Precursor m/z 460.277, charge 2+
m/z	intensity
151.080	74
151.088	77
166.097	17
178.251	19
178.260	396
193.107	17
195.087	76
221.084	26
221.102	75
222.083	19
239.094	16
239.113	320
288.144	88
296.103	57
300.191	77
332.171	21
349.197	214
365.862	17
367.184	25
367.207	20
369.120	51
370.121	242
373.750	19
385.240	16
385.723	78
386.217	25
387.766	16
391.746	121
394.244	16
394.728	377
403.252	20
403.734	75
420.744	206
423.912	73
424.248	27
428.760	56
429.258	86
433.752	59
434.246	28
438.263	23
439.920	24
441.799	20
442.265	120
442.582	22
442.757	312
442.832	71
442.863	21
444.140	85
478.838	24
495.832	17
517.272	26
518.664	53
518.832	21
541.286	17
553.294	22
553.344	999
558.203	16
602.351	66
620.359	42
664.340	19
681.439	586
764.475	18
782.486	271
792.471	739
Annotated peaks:
* 553.344 = y5
* 681.439 = y6
* 394.728 = b7++
* 239.113 = b2
* 782.486 = y7
* 349.197 = b3-H2O
* 391.746 = y7++
* 385.723 = b7-H2O++
* 300.191 = y3
* 221.102 = b2-H2O
* 602.351 = b5-H2O
* 620.359 = b5
* 386.217 = b7-NH3++
* 367.207 = b3
* 764.475 = y7-H2O
Candidate: HTKPRPAL
Confidence: 99%
Modifications: none
From protein: Calcineurin-binding protein cabin-1 (CABIN1, Q9Y6J0)
Taxon: Homo sapiens
Observed mass: 918.539 Da

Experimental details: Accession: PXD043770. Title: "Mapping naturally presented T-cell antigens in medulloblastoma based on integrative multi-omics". Species sampled: Homo sapiens. Experimental condition: material: brain tumor tissue; clinical group: medulloblastoma; extract: HLA class I immunoprecipitation (W6/32). No protease was added before measurement. Fragmentation was carried out by CID, with Orbitrap Fusion Lumos as the instrument.